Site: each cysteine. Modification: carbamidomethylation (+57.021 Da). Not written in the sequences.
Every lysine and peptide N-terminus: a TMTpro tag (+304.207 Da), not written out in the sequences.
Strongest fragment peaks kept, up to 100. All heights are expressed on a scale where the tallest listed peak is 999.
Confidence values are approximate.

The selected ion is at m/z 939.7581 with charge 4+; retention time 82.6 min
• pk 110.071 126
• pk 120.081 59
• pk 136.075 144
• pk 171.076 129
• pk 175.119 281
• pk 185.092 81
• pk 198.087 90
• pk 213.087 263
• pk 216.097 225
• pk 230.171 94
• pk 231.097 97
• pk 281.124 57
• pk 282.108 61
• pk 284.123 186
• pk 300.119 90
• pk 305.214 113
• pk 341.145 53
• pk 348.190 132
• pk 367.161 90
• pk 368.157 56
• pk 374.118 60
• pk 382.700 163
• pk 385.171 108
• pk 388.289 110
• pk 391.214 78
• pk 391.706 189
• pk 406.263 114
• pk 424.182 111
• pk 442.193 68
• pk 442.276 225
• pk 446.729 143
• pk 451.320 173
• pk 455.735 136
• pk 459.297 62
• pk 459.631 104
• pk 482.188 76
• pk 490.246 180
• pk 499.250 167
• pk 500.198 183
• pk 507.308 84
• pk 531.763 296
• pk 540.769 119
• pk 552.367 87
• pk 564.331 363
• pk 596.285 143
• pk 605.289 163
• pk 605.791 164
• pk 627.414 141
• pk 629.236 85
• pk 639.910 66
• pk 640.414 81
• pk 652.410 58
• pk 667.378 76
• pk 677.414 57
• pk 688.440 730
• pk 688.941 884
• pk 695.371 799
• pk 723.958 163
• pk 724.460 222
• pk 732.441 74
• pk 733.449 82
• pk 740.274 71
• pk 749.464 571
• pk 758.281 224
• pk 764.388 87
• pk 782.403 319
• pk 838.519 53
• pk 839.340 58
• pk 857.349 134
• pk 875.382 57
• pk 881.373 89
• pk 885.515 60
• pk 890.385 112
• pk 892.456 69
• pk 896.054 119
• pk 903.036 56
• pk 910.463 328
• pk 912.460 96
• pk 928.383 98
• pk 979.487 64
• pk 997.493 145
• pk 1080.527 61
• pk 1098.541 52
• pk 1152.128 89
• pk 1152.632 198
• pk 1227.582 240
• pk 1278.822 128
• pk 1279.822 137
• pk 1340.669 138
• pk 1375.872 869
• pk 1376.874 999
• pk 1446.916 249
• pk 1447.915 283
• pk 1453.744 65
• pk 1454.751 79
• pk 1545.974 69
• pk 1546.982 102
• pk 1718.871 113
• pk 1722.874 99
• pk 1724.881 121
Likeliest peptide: TTGMSQSTELLPDATDEEVAPPKPPLPGIR
Est. probability: 99%
Elemental formula: C152[13C]14H273N37[15N]4O54S
Monoisotopic mass: 3754.9948 Da
Mass error: +2.2 ppm
Explained intensity: 63%
Backbone bonds with an ion: 19 of 29
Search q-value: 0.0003
Order not fixed by the main ion series: P12-E18, P22-K23, P25-L26, P27-I29
Identified fragments: 175.119 (y1 +R) | 442.276 (y4 +PGI) | 652.410 (y6 +PL) | 749.464 (y7 +P) | 1278.822 (y9 +PK) | 639.910 (y9^2) | 1375.872 (y10 +P) | 688.440 (y10^2) | 459.297 (y10^3) | 1446.916 (y11 +A) | 723.958 (y11^2) | 1545.974 (y12 +V) | 1152.128 (y19^2) | 406.263 (b1 +T) | 507.308 (b2 +T) | 564.331 (b3 +G) | 695.371 (b4 +M) | 782.403 (b5 +S) | 910.463 (b6 +Q) | 997.493 (b7 +S) | 1098.541 (b8 +T) | 1227.582 (b9 +E) | 1340.669 (b10 +L) | 1453.744 (b11 +L) | 732.441 (y7-17) | 764.388 (b5-18) | 892.456 (b6-18) | 979.487 (b7-18) | 1080.527 (b8-18) | 1718.871 (b14-18) | 667.378 (a4) | 284.123 (internal-PDA) | 374.118 (internal-DEE) | 385.171 (internal-PDAT) | 500.198 (internal-PDATD) | 627.414 (internal-PPK) | 629.236 (internal-PDATDE) | 305.214 (cleaved tag) | 640.414 (y9^2+i) | 688.941 (y10^2+i) | 724.460 (y11^2+i) | 1152.632 (y19^2+i) | 1279.822 (y9+i) | 1376.874 (y10+i) | 1447.915 (y11+i) | 1454.751 (b11+i) | 1546.982 (y12+i)

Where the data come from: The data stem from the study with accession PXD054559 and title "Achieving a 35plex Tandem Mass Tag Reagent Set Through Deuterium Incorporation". The sample originates from Homo sapiens. Sample conditions: material: cells. Proteolytic enzyme: trypsin. MS2 fragmentation method: HCD.